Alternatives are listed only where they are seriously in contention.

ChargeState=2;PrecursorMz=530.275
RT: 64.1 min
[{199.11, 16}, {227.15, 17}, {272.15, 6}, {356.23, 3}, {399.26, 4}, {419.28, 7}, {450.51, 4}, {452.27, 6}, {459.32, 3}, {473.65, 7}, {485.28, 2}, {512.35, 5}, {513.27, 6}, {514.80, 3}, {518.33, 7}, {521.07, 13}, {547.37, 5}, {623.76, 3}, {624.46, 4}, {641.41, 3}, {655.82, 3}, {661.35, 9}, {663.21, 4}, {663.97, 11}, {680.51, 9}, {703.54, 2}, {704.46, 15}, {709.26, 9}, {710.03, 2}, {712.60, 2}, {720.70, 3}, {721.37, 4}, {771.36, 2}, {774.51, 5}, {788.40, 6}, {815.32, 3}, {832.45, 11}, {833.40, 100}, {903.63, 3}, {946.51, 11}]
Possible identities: {"ILEDDTFAK(+8.01)": "low"}
Fragment annotation: 199.11 (a2), 227.15 (b2), 521.07 (precursor-H2O++), 704.46 (y6), 815.32 (y7-H2O), 833.40 (y7), 946.51 (y8)

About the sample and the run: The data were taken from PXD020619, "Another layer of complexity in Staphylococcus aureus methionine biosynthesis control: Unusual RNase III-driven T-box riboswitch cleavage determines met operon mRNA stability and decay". Sample: Staphylococcus aureus subsp. aureus str. Newman. The peptides result from digestion with trypsin. How were the ions fragmented? By CID. Fragment tolerance: 0.5 m/z.